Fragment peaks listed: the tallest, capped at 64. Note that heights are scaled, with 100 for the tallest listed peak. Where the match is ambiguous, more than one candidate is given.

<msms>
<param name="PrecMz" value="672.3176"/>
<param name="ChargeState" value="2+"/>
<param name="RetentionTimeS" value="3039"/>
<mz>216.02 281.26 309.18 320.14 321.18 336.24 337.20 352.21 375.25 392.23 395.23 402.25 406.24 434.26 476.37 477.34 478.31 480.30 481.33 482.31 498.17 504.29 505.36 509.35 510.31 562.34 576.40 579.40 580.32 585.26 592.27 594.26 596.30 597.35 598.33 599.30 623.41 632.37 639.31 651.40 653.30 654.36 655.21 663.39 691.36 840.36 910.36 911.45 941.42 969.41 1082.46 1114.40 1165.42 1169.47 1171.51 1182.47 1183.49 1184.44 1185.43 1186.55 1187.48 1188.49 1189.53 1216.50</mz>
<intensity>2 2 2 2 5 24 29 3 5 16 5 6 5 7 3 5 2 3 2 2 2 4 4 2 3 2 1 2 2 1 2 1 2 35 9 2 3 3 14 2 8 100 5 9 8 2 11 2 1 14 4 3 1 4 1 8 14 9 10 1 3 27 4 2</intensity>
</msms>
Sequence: (tmtpro)-EGAEC(mmts)ELSR
Probability: 90%
Alternatives: nothing close
PTMs: a TMTpro tag on the N-terminus and methylthio (MMTS) blocking on C5; Chemical formula: C47[13C]7H91N13[15N]2O20S2; Calculated monoisotopic mass: 1342.6182 Da; Mass error: +1.8 ppm; Explained intensity: 15%; Backbone bonds with an ion: 7 of 8; Protein match: Stromal interaction molecule 2 (STIM2, Q9P246); Location: 309-317; Protein's organism: Homo sapiens; Observed mass: 1342.621 Da
Labelled peaks: 969.41 -> b6; 910.36 -> y8; 653.30 -> y5; 691.36 -> b4; 434.26 -> b1; 375.25 -> y3; 406.24 -> a1; 1082.46 -> b7; 504.29 -> y4; 1169.47 -> b8; 562.34 -> b3; 911.45 -> y8 iso1; 840.36 -> b5

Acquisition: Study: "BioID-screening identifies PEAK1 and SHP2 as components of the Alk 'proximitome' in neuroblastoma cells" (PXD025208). Species: Homo sapiens. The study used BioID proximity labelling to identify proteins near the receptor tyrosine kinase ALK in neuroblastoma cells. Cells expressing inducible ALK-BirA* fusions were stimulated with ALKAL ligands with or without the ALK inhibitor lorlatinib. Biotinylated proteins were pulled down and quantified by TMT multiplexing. Sample conditions: strain: neuroblastoma cell line expressing inducible ALK-BirA*; material: cells; extract: streptavidin pull-down of biotinylated proteins. The proteins were cleaved with trypsin. Precursors were fragmented using CID; instrument: Orbitrap Fusion Lumos. Fragment tolerance: 0.5 m/z.